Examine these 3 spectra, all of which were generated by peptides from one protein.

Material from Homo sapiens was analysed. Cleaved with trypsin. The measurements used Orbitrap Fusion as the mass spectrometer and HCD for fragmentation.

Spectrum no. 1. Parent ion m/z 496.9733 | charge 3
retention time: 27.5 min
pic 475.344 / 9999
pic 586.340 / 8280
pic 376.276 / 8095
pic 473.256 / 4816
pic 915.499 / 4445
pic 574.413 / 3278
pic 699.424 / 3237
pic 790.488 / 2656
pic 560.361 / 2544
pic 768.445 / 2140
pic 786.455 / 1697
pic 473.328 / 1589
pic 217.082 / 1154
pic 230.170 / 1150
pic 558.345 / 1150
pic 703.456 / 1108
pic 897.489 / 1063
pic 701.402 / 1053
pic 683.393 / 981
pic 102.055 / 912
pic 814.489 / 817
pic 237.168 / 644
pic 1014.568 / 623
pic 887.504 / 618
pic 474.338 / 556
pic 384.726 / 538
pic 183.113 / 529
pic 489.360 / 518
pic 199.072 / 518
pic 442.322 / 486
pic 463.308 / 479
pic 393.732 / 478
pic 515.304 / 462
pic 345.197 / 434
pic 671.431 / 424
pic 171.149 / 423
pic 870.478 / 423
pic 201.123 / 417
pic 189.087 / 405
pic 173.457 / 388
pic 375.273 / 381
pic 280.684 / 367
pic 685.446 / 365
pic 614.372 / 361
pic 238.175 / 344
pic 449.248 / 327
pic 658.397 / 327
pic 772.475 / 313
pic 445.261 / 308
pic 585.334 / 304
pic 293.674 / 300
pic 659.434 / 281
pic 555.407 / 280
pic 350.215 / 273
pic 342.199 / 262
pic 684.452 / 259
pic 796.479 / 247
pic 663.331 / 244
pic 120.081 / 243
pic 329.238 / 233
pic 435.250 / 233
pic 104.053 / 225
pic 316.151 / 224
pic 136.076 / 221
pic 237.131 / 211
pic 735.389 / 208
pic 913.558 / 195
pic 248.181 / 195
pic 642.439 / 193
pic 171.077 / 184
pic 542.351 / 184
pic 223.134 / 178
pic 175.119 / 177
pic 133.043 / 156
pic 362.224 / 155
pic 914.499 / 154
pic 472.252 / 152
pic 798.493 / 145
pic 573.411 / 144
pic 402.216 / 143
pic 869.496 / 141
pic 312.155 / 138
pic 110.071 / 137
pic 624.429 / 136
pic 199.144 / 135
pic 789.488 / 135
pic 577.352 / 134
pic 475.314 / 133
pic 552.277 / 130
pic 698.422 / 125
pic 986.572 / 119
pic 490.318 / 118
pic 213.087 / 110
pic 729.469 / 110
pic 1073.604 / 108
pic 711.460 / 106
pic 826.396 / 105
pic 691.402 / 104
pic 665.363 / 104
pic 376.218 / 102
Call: (+229.16)-DQLLSEVVK(+229.16), probability 0.99
Fragment annotation: immonium E at 102.06, internal VV-CO at 171.15, internal LS-H2O at 183.11, internal SE-CO at 189.09, internal SE-H2O at 199.07, internal VV at 199.14, internal LS at 201.12, internal SE at 217.08, whole tag at 230.17, y(2)^2+ at 238.18, internal SEV at 316.15, b(1) at 345.20, y(1) at 376.28, a(2) at 445.26, b(2) at 473.26, y(2) at 475.34, a(3) at 558.35, y(3) at 574.41, b(3) at 586.34, a(4) at 671.43, y(4)-H2O at 685.45, b(4) at 699.42, y(4) at 703.46, b(5)-H2O at 768.45, y(5)-H2O at 772.48, b(5) at 786.46, y(5) at 790.49, a(6) at 887.50, b(6)-H2O at 897.49, b(6) at 915.50, a(7) at 986.57, b(7) at 1014.57

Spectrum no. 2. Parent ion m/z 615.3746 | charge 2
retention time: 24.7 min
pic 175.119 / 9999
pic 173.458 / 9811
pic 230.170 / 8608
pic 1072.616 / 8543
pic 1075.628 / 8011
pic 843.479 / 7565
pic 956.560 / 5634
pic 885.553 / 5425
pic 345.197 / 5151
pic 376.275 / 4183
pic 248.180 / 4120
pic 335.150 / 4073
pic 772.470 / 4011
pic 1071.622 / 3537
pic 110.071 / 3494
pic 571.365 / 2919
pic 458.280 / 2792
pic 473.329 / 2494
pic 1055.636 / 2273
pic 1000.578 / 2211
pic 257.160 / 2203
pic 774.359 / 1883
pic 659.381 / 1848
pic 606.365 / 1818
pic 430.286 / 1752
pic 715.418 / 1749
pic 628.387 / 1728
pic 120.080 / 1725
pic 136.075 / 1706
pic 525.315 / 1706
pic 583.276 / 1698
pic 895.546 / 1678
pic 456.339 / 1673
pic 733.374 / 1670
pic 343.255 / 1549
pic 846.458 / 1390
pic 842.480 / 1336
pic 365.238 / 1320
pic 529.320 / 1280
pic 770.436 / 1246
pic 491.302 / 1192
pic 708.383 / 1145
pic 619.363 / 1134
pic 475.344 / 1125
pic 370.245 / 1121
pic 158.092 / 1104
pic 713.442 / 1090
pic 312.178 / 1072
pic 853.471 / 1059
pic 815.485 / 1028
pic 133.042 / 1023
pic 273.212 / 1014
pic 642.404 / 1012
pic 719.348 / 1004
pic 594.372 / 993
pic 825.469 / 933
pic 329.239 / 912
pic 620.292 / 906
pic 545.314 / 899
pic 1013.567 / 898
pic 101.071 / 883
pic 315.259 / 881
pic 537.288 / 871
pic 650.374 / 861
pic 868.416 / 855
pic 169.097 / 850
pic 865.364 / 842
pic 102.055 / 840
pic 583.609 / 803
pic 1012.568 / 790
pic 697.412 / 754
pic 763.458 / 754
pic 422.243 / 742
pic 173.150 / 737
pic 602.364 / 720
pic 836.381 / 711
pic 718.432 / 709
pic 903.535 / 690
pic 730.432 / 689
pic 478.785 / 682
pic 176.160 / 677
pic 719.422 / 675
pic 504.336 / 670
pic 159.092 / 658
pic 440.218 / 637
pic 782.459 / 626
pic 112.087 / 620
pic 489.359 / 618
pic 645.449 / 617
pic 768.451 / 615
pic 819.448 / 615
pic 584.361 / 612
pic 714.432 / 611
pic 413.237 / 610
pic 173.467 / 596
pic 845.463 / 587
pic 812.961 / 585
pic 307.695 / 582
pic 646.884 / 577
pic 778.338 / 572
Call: (+229.16)-DILGSQLVR, probability 0.99
Fragment annotation: immonium Q at 101.07, immonium R-NH3 at 112.09, y(1)-NH3 at 158.09, y(1) at 175.12, whole tag at 230.17, y(2)-NH3 at 257.16, b(1) at 345.20, y(3)-NH3 at 370.25, a(2) at 430.29, b(2) at 458.28, b(3) at 571.37, y(5) at 602.36, p-H2O^2+ at 606.37, b(4) at 628.39, y(6) at 659.38, b(5)-H2O at 697.41, b(5) at 715.42, y(7) at 772.47, a(6) at 815.49, b(6)-H2O at 825.47, b(6) at 843.48, y(8) at 885.55, b(7) at 956.56, b(8) at 1055.64

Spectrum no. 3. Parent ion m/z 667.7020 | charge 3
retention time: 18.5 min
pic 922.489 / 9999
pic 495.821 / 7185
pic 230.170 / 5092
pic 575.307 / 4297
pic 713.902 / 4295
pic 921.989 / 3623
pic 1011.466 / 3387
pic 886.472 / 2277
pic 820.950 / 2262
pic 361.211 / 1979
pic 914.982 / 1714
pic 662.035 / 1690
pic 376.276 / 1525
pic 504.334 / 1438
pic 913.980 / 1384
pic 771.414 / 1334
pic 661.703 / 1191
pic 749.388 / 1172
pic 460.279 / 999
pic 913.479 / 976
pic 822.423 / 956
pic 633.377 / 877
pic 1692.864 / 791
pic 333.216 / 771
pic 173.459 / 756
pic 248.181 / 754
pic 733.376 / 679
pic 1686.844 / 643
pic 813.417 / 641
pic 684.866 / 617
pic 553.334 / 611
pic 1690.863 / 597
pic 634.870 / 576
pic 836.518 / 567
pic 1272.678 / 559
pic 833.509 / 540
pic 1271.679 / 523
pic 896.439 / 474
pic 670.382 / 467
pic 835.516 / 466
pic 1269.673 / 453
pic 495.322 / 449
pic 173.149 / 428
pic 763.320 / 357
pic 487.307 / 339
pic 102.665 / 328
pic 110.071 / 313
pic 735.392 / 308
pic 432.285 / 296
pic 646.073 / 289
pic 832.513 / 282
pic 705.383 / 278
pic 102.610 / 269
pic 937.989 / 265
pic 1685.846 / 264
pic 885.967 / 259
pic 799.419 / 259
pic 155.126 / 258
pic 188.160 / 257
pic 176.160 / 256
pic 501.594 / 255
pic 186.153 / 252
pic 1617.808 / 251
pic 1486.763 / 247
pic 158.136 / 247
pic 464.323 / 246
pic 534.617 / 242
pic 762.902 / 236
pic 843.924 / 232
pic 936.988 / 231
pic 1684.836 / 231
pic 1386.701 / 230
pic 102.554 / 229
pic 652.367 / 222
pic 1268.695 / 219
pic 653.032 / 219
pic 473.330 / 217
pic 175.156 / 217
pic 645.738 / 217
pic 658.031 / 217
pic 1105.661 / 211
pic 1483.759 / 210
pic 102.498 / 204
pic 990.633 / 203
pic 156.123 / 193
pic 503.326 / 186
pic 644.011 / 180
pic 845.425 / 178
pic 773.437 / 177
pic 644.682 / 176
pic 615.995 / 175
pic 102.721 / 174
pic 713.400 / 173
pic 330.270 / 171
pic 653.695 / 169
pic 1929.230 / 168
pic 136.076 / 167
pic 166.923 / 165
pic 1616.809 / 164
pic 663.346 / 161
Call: (+229.16)-MVDSAYDK(+229.16)EQK(+229.16), probability 0.99
Fragment annotation: immonium Y at 136.08, whole tag at 230.17, a(1) at 333.22, b(1) at 361.21, y(1) at 376.28, a(2) at 432.29, b(2) at 460.28, y(2)-NH3 at 487.31, y(4)^2+ at 495.82, y(2) at 504.33, y(5)^2+ at 553.33, b(3) at 575.31, y(3) at 633.38, y(6)^2+ at 634.87, p-H2O^3+ at 661.70, p-H2O^3+ M+1 at 662.04, y(7)^2+ at 670.38, b(8)^2+ at 684.87, y(8)-NH3^2+ at 705.38, y(8)^2+ at 713.90, b(5) at 733.38, b(9)^2+ at 749.39, y(9)-NH3^2+ at 762.90, y(9)^2+ at 771.41, b(10)^2+ at 813.42, y(10)^2+ at 820.95, b(6) at 896.44, y(4) at 990.63, b(7) at 1011.47, y(5) at 1105.66

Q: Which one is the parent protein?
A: Cilia- and flagella-associated protein 58 (CFAP58, Q5T655).

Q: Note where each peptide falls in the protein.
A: MVDSAYDKEQK (105-115), DQLLSEVVK (163-171), DILGSQLVR (611-619).

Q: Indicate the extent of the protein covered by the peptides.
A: Residues covered: 29; residues in the protein: 872; coverage: 3%.